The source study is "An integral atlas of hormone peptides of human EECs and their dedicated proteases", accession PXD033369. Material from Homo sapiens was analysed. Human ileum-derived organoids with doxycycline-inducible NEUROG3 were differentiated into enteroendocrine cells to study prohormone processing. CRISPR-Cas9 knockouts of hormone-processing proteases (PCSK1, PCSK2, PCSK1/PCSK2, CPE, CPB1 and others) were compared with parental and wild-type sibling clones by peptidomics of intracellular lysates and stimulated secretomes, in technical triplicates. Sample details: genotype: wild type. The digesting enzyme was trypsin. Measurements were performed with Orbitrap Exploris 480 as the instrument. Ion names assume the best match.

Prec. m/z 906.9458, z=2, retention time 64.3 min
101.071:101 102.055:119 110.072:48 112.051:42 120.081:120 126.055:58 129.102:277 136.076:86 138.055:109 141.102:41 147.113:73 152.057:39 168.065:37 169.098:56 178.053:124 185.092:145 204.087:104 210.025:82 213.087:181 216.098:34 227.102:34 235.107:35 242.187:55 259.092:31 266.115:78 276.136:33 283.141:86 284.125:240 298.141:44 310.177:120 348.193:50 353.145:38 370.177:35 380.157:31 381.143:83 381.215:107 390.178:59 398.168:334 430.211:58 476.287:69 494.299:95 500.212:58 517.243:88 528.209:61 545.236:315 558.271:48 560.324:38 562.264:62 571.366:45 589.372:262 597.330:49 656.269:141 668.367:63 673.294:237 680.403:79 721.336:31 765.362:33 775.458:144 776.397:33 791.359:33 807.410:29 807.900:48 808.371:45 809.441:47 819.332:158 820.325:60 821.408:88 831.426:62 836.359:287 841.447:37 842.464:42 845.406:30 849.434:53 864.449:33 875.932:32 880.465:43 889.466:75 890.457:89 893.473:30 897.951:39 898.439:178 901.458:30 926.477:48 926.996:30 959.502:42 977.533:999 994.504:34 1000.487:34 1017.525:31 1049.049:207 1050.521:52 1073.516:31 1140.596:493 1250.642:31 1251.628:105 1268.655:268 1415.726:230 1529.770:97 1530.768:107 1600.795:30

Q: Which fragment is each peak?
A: y(9) (977.53), y(10) (1140.60), b(4) (398.17), b(5) (545.24), b(7) (836.36), y(1)-H2O (129.10), y(11) (1268.66), b(3) (284.13), b(6) (673.29), y(12) (1415.73), b(2) (213.09), precursor-NH3++ (898.44), b(7)-NH3 (819.33), a(2) (185.09), b(6)-NH3 (656.27), imm F (120.08), y(2) (310.18), imm E (102.06), y(3) (381.22), y(13) isotope (1530.77), y(11)-NH3 (1251.63), imm Q (101.07), y(13) (1529.77), y(4) (494.30), a(5) (517.24), imm Y (136.08), int PAN (283.14), b(4)-NH3 (381.14), y(6) (680.40), b(3)-H2O (266.12), y(1) (147.11), y(4)-H2O (476.29), b(5)-NH3 (528.21), int NFQ (390.18), int PANF (430.21), int PA (169.10), y(15)++ (849.43), int LAY (348.19), int PAESVL (597.33), int PANFQ (558.27), y(7) (809.44), int PAE (298.14), int PA-CO (141.10), int AY (235.11), int FQ (276.14), int PANFQY (721.34), b(4)-H2O (380.16), y(11)-H2O (1250.64), y(14) (1600.80)

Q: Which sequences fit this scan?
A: DPANFQYPAESVLAYK, secure

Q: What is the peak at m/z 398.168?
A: For m/z 398.168, the assignment is b(4): the first 4 residues (DPAN), charge 1+.

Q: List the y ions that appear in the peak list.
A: y1, y2, y3, y4, y6, y7, y9, y10, y11, y12, y13, y14 and y15.